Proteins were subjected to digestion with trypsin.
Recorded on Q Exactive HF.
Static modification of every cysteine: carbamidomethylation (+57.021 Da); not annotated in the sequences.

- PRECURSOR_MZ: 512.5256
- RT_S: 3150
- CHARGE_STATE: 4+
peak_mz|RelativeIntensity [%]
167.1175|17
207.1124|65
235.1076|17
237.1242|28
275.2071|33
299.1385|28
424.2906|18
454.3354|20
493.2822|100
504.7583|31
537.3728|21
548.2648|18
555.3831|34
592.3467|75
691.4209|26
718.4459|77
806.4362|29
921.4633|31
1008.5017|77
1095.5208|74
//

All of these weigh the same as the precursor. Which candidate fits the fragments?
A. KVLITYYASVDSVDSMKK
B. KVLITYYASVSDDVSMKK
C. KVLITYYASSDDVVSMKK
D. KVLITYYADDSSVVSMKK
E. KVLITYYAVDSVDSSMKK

C: KVLITYYASSDDVVSMKK.

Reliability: confident
Fragment assignments: 275.2071 = y2+ +KK; 493.2822 = y4+ +SM; 592.3467 = y5+ +V; 691.4209 = y6+ +V; 806.4362 = y7+ +D; 921.4633 = y8+ +D; 1008.5017 = y9+ +S; 504.7583 = y9++; 1095.5208 = y10+ +S; 548.2648 = y10++; 454.3354 = b4+; 555.3831 = b5+ +T; 718.4459 = b6+ +Y; 537.3728 = b5-H2O+; 207.1124 = YA-CO internal; 235.1076 = YA internal